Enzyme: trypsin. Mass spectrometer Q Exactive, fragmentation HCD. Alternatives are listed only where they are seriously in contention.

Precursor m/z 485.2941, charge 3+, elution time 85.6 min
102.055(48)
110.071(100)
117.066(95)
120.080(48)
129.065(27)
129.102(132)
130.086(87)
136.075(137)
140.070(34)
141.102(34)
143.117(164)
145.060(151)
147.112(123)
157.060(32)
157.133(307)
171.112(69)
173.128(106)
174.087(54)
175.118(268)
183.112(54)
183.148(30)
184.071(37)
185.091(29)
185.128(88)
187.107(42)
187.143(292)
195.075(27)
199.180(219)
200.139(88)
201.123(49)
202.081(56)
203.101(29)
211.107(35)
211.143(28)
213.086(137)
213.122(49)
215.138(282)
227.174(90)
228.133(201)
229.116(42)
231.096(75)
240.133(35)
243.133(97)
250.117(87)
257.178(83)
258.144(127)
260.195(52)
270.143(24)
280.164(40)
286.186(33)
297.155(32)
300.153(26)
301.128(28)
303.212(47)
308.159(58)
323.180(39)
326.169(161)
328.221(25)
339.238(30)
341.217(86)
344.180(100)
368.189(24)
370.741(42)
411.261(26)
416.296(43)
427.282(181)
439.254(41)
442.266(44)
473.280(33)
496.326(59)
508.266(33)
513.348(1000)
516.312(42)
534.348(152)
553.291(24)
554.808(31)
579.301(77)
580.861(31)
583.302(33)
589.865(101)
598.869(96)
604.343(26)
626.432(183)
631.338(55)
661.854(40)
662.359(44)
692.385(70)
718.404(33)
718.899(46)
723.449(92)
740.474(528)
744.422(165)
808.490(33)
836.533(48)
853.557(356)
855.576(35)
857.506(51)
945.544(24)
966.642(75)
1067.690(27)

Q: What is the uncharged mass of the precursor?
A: 1452.860 Da, where the mass equals 3 times (m/z − 1.00728).

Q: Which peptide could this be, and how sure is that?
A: SGLETLLNIPIKR (99%)

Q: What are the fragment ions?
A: 175.118 y1 | 303.212 y2 | 416.296 y3 | 513.348 y4 | 257.178 y4(2+) | 626.432 y5 | 740.474 y6 | 370.741 y6(2+) | 853.557 y7 | 427.282 y7(2+) | 966.642 y8 | 1067.690 y9 | 534.348 y9(2+) | 598.869 y10(2+) | 145.060 b2 | 258.144 b3 | 286.186 y2-NH3 | 200.139 y3-NH3(2+) | 496.326 y4-NH3 | 723.449 y6-NH3 | 836.533 y7-NH3 | 589.865 y10-H2O(2+) | 240.133 b3-H2O | 583.302 b6-H2O | 117.066 a2 | 143.117 int. GL-CO | 171.112 int. GL | 183.148 int. IP-CO | 187.143 int. TL-CO | 199.180 int. LL-CO | 203.101 int. ET-CO | 211.143 int. IP | 213.086 int. ET-H2O | 215.138 int. TL | 227.174 int. LL | 228.133 int. LN | 231.096 int. ET | 243.133 int. LE | 300.153 int. GLE | 326.169 int. LET-H2O | 328.221 int. TLL | 339.238 int. PIK | 341.217 int. LLN | 344.180 int. LET | 442.266 int. TLLN | 102.055 imm E

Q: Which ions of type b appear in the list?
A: b2 and b3.

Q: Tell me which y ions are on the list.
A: y1, y2, y3, y4, y5, y6, y7, y8, y9 and y10.